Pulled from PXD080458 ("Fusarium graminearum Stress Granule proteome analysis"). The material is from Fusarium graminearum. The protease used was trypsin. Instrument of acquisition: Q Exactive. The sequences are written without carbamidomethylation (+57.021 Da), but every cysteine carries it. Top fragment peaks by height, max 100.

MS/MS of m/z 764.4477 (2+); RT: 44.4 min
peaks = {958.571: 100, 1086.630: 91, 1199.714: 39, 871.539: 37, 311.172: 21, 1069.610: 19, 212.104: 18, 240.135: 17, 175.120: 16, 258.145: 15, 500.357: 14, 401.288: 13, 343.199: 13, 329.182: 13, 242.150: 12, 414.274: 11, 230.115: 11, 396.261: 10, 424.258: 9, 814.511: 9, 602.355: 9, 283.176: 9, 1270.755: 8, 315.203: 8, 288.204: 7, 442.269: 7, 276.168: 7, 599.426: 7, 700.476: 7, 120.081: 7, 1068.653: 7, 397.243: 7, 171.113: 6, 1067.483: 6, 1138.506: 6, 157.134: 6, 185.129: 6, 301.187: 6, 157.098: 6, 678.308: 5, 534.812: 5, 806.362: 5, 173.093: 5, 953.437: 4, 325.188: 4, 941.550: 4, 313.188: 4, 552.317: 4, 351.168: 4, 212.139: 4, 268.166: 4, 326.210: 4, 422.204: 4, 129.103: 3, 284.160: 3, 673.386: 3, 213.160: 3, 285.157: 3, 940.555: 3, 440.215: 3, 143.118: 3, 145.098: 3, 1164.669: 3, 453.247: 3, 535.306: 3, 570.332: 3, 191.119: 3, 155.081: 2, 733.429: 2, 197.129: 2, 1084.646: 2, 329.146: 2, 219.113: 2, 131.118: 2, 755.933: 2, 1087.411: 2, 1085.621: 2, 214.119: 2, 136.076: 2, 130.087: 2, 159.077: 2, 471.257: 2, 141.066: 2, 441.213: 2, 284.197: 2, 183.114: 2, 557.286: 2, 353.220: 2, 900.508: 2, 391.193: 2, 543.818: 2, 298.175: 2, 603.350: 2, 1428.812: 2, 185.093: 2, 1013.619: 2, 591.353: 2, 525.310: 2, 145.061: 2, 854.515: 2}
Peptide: VGTALQSGNTVVLLR (near certain, 99%)
Molecular formula: C66H118N20O21
Matched intensity: 76%
Neutral mass: 1526.881 Da
Labelled peaks: a(2) = 129.103, internal-GT-H2O = 141.066, internal-SG = 145.061, internal-TA-CO = 145.098, internal-TA-H2O = 155.081, b(2) = 157.098, internal-AL-CO = 157.134, internal-GT = 159.077, internal-TA = 173.093, y(1) = 175.120, internal-AL = 185.129, internal-GTA-H2O = 212.104, internal-VL = 213.160, internal-GTA = 230.115, b(3)-H2O = 240.135, internal-LQ = 242.150, b(3) = 258.145, y(2) = 288.204, a(4) = 301.187, b(4)-H2O = 311.172, internal-ALQ = 313.188, b(4) = 329.182, internal-GTAL = 343.199, y(3) = 401.288, a(5) = 414.274, b(5)-H2O = 424.258, b(5) = 442.269, y(4) = 500.357, y(10)-H2O^2+ = 534.812, y(10)-NH3^2+ = 535.306, y(10)^2+ = 543.818, b(6)-H2O = 552.317, b(6) = 570.332, y(11)-H2O^2+ = 591.353, y(5) = 599.426, y(6) = 700.476, prec-NH3^2+ = 755.933, y(7) = 814.511, y(8)-NH3 = 854.515, y(8) = 871.539, y(9)-H2O = 940.555, y(9)-NH3 = 941.550, y(9) = 958.571, y(10)-NH3 = 1069.610, y(10) = 1086.630, y(11) = 1199.714, y(12) = 1270.755, y(14) = 1428.812